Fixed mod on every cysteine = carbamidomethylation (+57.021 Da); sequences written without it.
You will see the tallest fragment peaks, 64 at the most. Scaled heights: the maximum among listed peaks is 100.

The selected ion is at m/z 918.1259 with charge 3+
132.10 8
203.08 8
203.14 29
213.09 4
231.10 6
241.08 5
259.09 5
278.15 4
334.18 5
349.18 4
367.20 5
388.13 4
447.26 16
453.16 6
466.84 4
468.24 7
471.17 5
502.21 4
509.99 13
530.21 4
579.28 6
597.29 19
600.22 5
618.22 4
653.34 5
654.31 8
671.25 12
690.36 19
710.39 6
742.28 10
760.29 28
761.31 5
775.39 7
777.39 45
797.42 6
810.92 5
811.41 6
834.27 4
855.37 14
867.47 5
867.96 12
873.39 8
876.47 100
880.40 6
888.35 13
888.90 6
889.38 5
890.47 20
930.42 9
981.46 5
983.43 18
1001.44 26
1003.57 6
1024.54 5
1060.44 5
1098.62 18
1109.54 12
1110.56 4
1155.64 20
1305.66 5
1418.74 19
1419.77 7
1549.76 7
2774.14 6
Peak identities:
132.10 → y1
203.14 → y2
334.18 → y3
447.26 → y4
1098.62 → y10
1155.64 → y11
876.47 → y17(2+)
259.09 → b2
388.13 → b3
618.22 → b5
760.29 → b7
873.39 → b8
1001.44 → b10
867.47 → y17-H2O(2+)
867.96 → y17-NH3(2+)
241.08 → b2-H2O
471.17 → b4-H2O
600.22 → b5-H2O
671.25 → b6-H2O
742.28 → b7-H2O
855.37 → b8-H2O
983.43 → b10-H2O
231.10 → a2
203.08 → int MA
367.20 → int APPT
468.24 → int PPTAT
597.29 → int PPTATE
Call: EEETEAAIGAPPTATEGPETKPVLMAL (0.99)
Mods: none
Elemental formula: C119H194N28O44S
Calculated monoisotopic mass: 2751.3524 Da
Precursor mass error: +1.2 ppm
Matched intensity: 56%
Bond coverage: 12 of 26
Measured neutral mass: 2751.356 Da
Order taken from the database: T4-E5, G9-A10, P11-E16, P18-V23

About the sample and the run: Organism: Homo sapiens. The method of fragmentation was HCD.